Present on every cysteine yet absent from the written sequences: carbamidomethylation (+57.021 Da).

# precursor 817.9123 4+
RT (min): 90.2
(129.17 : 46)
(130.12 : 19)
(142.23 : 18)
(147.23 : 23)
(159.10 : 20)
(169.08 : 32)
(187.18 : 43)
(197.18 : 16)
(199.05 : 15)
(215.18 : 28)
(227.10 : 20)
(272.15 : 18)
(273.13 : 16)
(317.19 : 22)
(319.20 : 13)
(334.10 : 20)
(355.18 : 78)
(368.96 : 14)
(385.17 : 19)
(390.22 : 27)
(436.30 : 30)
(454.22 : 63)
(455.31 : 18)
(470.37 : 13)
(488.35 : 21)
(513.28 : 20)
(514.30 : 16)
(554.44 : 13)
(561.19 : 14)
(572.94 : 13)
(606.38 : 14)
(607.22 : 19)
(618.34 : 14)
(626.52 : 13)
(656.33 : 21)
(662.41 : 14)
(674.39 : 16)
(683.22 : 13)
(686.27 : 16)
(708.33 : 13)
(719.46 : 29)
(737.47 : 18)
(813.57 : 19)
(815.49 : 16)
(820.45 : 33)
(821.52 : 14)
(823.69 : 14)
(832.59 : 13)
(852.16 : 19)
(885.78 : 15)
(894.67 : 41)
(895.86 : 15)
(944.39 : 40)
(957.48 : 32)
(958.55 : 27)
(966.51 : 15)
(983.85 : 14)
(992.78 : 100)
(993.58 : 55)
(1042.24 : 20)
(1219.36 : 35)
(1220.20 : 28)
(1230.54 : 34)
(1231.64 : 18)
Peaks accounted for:
* 147.23 = y1 +K
* 390.22 = y3 +NE
* 606.38 = y5 +TD
* 820.45 = y7 +TL
* 957.48 = y8 +H
* 1230.54 = y10 +SW
* 894.67 = y15++
* 944.39 = y16++ +V
* 992.78 = y17++ +P
* 1042.24 = y18++ +V
* 1219.36 = y21++ +PEK
* 215.18 = b2 +LT
* 272.15 = b3 +G
* 832.59 = b7
* 129.17 = y1-H2O
* 197.18 = b2-H2O
* 815.49 = b7-NH3
* 187.18 = a2
* 719.46 = y6 or b6
* 159.10 = imm(W)
* 821.52 = y7 iso1
* 1231.64 = y10 iso1
Shortlist:
  LTGNFWLPEKVPVSNDIQSWHTLTDNEK, near certain, 99%
PTMs: none; Precursor error: +0.0 ppm; Intensity explained: 43%; Bond coverage: 13 of 27; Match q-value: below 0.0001; Protein: Ribonucleoside-diphosphate reductase subunit beta (nrdF2, I7FIW0); Position in protein: 31-58; Species: Mycolicibacterium smegmatis; Precursor neutral mass: 3267.620 Da; Stretches of unproven order: L1-T2, N4-L7, P8-K10, S14-Q18, S19-W20, T22-L23, T24-D25, N26-E27

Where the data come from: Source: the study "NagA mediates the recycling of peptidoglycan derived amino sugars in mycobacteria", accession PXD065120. The sample derives from Mycolicibacterium smegmatis. The sample: material: whole cells; medium: Middlebrook 7H9; time: mid-exponential phase (OD600 0.8); genotype: wild type. Proteins were proteolysed with trypsin. Instrument = Orbitrap Fusion. Fragments were measured at unit resolution, so match them within 0.5 m/z.